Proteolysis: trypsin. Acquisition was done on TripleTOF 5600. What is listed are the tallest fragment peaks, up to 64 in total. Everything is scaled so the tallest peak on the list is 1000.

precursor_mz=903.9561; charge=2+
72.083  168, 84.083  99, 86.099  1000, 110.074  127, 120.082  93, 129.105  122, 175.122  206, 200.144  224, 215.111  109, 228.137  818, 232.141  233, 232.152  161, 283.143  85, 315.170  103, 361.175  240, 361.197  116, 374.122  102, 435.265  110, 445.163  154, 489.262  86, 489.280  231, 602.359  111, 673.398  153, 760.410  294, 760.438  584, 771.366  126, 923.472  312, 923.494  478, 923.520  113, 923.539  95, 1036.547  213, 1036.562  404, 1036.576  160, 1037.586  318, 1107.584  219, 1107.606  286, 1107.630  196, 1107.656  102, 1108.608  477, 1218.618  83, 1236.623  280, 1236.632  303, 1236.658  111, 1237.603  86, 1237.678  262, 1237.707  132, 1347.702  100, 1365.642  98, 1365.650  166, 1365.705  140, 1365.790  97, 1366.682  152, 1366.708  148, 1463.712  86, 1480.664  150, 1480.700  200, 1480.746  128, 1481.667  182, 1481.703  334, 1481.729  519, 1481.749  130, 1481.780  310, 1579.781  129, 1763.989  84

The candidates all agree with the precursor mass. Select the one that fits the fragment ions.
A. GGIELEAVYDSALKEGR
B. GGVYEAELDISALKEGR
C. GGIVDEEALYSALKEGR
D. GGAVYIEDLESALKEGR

Candidate C, GGIVDEEALYSALKEGR. Number of matched b and y ions: 8 for A, 6 for B, 15 for C and 6 for D.

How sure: very high
Fragment matches: 86.099 = L/I immonium | 228.137 = b3 | 760.438 = y7 | 923.494 = y8 | 1107.606 = y10 | 232.141 = y2 | 489.280 = y4 | 175.122 = y1 | 72.083 = V immonium | 1036.576 = y9 | 673.398 = y6 | 1366.708 = y12 iso1 | 1365.705 = y12 | 1579.781 = y14 | 1480.746 = y13 | 771.366 = b8 | 602.359 = y5 | 1236.658 = y11 | 215.111 = y2-NH3 | 374.122 = int(DEE) | 1347.702 = y12-H2O | 1463.712 = y13-NH3